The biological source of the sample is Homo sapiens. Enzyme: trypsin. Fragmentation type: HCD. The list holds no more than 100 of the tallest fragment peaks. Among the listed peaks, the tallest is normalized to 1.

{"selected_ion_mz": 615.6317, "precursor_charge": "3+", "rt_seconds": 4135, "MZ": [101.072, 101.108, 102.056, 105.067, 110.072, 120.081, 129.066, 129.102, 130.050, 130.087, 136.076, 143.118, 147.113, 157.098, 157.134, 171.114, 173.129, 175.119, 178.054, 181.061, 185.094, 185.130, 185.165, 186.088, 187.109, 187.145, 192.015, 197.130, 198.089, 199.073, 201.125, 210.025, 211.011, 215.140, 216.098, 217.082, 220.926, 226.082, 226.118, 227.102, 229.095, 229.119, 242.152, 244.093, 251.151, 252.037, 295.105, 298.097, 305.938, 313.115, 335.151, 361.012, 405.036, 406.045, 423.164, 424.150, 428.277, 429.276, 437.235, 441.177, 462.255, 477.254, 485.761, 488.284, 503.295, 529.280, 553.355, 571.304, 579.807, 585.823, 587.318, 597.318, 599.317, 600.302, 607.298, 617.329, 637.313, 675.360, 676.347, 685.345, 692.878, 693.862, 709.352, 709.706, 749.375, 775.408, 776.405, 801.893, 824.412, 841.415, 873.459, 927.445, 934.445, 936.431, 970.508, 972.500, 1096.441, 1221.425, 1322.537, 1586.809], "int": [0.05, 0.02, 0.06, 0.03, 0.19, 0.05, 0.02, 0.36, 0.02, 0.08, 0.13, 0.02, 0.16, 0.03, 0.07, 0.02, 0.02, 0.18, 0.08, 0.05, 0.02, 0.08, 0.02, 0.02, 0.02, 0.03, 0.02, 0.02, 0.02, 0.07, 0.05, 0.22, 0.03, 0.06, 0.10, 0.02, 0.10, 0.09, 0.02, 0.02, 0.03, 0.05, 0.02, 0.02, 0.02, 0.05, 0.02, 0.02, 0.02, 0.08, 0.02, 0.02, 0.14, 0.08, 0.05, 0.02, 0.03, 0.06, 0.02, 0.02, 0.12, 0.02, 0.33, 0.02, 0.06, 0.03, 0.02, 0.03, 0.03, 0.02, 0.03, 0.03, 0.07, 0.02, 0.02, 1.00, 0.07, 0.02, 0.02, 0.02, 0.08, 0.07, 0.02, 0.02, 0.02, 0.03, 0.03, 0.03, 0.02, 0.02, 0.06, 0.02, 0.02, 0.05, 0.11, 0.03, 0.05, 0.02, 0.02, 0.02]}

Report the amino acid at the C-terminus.
K, lysine.

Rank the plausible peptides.
ENSQLDTSPPC[+57.0215]LGGNKK
Posterior probability: 0.99

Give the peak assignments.
101.072: immonium Q, 101.108: immonium K, 102.056: a(1), 129.102: y(1)-H2O, 130.087: y(1)-NH3, 147.113: y(1), 216.098: a(2), 226.082: b(2)-H2O, 229.095: internal-GGN, 244.093: b(2), 313.115: b(3)-H2O, 437.235: y(8)^2, 441.177: b(4)-H2O, 477.254: y(9)-NH3^2, 485.761: y(9)^2, 503.295: y(5), 529.280: y(10)^2, 579.807: y(11)^2, 637.313: y(12)^2, 685.345: y(13)-NH3^2, 693.862: y(13)^2, 749.375: y(14)-NH3^2, 776.405: y(7), 873.459: y(8), 970.508: y(9)

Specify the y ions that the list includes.
y1, y5, y7, y8, y9, y10, y11, y12 and y13.

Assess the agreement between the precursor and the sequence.
The mass error is -0.1 ppm, as the calculated m/z is 615.6318.

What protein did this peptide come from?
BolA-like protein 1 (BOLA1, Q9Y3E2), residues 116 to 132.